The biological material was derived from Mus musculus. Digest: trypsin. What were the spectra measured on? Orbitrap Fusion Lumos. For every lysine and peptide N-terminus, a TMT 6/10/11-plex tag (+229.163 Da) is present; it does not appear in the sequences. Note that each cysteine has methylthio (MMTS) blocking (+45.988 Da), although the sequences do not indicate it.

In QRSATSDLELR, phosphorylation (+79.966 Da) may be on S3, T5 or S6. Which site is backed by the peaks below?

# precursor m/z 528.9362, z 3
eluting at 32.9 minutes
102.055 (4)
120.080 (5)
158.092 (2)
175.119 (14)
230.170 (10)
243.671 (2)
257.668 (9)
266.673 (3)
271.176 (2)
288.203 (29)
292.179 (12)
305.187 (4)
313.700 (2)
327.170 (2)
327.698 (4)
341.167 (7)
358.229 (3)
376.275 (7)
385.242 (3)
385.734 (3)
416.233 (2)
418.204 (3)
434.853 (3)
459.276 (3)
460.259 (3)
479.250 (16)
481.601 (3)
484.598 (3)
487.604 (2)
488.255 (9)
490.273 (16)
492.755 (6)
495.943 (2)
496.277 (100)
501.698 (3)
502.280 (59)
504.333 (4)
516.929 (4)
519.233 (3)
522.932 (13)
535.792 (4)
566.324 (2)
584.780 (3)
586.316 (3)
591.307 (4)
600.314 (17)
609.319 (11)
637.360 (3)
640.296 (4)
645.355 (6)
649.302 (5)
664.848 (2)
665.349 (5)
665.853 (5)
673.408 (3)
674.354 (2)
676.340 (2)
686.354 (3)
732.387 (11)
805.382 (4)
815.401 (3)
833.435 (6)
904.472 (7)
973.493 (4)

The peptide is QRS[Phospho]ATSDLELR; the site is S3. There is a fit between b3^2+ at 341.167, y7 at 833.435 and y8 at 904.472 and S3, and none between b3^2+ at 341.167, y7 at 833.435 and y8 at 904.472 and T5. Supporting ion data: b3^2+ at 341.167, y6 at 732.387 and y8 at 904.472. Fit: S3, not S6.

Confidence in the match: 0.99
Peak identities:
m/z 102.055: imm(E)
m/z 158.092: y1-NH3
m/z 175.119: y1
m/z 230.170: tag ion
m/z 257.668: b2^2+
m/z 271.176: y2-NH3
m/z 288.203: y2
m/z 292.179: b3-H3PO4^2+
m/z 327.698: b4-H3PO4^2+
m/z 341.167: b3^2+
m/z 358.229: b1
m/z 418.204: b5-H2O^2+
m/z 479.250: b7-H3PO4^2+
m/z 496.277: prec-H3PO4^3+
m/z 519.233: b7-H2O^2+
m/z 522.932: prec-H2O^3+
m/z 535.792: b8-H3PO4^2+
m/z 584.780: b8^2+
m/z 600.314: b9-H3PO4^2+
m/z 640.296: b9-H2O^2+
m/z 645.355: y5
m/z 649.302: b9^2+
m/z 732.387: y6
m/z 833.435: y7
m/z 904.472: y8
m/z 973.493: y9-H3PO4